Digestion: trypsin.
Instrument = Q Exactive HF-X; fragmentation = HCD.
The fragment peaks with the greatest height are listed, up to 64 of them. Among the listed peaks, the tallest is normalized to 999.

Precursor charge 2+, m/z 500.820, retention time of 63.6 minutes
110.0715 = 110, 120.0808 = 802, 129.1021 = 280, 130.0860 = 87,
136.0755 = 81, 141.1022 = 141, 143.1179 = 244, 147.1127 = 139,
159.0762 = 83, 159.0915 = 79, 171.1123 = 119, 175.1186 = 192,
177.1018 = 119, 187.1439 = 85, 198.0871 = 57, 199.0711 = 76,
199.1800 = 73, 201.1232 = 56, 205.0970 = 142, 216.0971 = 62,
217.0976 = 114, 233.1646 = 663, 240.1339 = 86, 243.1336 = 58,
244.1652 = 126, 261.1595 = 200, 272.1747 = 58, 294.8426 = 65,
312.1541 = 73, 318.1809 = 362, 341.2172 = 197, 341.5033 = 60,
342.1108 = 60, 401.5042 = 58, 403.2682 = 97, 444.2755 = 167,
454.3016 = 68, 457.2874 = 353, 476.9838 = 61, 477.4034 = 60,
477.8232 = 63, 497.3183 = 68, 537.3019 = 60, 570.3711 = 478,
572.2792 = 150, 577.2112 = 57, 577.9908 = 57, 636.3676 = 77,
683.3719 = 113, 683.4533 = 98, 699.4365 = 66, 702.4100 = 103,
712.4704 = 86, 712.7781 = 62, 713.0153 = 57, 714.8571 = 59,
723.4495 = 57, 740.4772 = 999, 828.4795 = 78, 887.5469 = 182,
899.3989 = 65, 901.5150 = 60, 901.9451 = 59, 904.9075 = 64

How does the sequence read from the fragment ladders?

With m/z 500.820 and charge 2+, the precursor has a neutral mass of 999.625 Da.

y fragments, read from the C-terminus, starting with one water and one proton (19.018):
y1 147.1127: +128.0949 = K
y2 244.1652: +97.0525 = P
y4 457.2874: +213.1222 = a gap, perhaps G + R, or N + V
y5 570.3711: +113.0837 = L/I
y6 683.4533: +113.0822 = L/I
y7 740.4772: +57.0239 = G
y8 887.5469: +147.0697 = F
From the final y ion to the full peptide (MH+): 113.09 = L/I

b ions in order from the N-terminus, measured from a proton (1.007):
b2 261.1595: +260.1522 = a gap, perhaps F + L/I
b3 318.1809: +57.0214 = G

Result: LFGLL<gap 213.1222>PK, incomplete where a mass is shown. Any L could be I.

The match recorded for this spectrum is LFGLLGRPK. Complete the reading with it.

The gap of 213.1222 is GR, calculated 213.123.
The peptide's calculated mass is 999.623 Da.

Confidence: 0.99
What each peak is:
120.0808	F immonium
129.1021	y1-H2O+
130.0860	y1-NH3+
143.1179	internal GL-CO
147.1127	y1+
171.1123	internal GL
177.1018	internal FG-CO
205.0970	internal FG
233.1646	a2+
244.1652	y2+
261.1595	b2+
318.1809	b3+
341.2172	internal GLLG
444.2755	y8++
457.2874	y4+
570.3711	y5+
683.4533	y6+
723.4495	y7-NH3+
740.4772	y7+
887.5469	y8+